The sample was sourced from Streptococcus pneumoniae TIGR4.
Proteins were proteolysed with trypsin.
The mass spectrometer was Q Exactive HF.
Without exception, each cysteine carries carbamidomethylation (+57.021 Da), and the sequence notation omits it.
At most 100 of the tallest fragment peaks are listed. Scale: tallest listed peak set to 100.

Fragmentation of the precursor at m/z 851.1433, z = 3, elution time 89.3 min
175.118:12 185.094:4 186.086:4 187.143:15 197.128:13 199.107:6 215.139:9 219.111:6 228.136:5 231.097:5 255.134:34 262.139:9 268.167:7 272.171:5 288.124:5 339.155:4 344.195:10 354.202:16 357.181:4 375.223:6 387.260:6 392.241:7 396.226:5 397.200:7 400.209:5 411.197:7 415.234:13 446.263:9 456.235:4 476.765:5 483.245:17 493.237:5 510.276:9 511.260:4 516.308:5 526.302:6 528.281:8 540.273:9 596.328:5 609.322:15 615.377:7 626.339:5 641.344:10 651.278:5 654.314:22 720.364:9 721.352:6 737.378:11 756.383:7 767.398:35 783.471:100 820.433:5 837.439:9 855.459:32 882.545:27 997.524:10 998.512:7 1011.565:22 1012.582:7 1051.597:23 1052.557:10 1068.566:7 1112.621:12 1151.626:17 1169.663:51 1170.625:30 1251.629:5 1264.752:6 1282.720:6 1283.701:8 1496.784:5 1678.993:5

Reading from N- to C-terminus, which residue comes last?
Arginine [R].

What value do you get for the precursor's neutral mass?
A neutral mass of 2550.408 Da follows from (m/z − 1.00728) × 3.

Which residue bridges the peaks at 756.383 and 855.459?
The distance between the peaks is 99.076, which fits the residue mass of valine (V), 99.068.

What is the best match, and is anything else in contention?
TLGQQIDVPVFALGTEVPAVEIVR - very high

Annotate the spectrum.
783.471: y7; 1169.663: y11; 855.459: b8; 882.545: y8; 1051.597: b10; 1011.565: y9; 1151.626: y11-H2O; 187.143: a2; 197.128: b2-H2O; 415.234: internal PVFA; 175.118: y1; 1112.621: y10; 344.195: internal PVF; 837.439: b8-H2O; 510.276: b5-H2O; 215.139: b2; 528.281: b5; 1012.582: y19(2+); 615.377: y5; 756.383: b7; 268.167: internal VPA; 392.241: y7(2+); 1282.720: y12; 219.111: internal FA; 231.097: internal TE; 516.308: y4; 511.260: b5-NH3; 186.086: internal GQ

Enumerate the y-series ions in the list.
y1, y4, y5, y7, y8, y9, y10, y11, y12 and y19.

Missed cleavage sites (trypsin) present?
Missed sites: 0.